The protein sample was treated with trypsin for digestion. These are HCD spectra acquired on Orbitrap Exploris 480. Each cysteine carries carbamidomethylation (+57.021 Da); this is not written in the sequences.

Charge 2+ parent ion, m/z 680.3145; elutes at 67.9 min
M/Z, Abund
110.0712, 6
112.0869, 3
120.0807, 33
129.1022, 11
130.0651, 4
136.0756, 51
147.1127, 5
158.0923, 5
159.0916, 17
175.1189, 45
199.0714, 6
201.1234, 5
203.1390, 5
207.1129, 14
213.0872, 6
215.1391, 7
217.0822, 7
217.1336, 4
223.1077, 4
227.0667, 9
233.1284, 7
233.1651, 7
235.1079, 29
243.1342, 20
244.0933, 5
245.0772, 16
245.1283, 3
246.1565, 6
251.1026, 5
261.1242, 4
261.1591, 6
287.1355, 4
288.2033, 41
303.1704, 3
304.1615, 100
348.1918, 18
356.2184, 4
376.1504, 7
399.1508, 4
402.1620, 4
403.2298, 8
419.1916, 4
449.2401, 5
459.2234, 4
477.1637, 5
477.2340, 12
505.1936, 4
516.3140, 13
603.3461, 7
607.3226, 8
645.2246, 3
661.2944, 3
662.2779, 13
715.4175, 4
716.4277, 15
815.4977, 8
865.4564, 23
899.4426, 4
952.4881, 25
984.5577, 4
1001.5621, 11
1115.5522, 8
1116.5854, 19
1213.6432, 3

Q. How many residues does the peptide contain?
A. Its length is 10 residues.

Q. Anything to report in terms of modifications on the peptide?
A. Nope.

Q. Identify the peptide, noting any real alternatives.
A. EDYSWYLDLR - secure, 99%

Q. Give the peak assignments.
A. [(112.0869, "imm R-NH3"), (136.0756, "imm Y"), (158.0923, "y1-NH3"), (159.0916, "imm W"), (175.1189, "y1"), (217.0822, "a2"), (227.0667, "b2-H2O"), (245.0772, "b2"), (288.2033, "y2"), (403.2298, "y3"), (477.1637, "b4-H2O"), (516.3140, "y4"), (865.4564, "y6"), (952.4881, "y7"), (1115.5522, "y8")]

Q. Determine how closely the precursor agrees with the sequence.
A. We calculate m/z 680.3144, so the error is +0.1 ppm.

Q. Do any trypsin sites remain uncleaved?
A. No missed sites.

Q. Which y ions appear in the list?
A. y1, y2, y3, y4, y6, y7 and y8.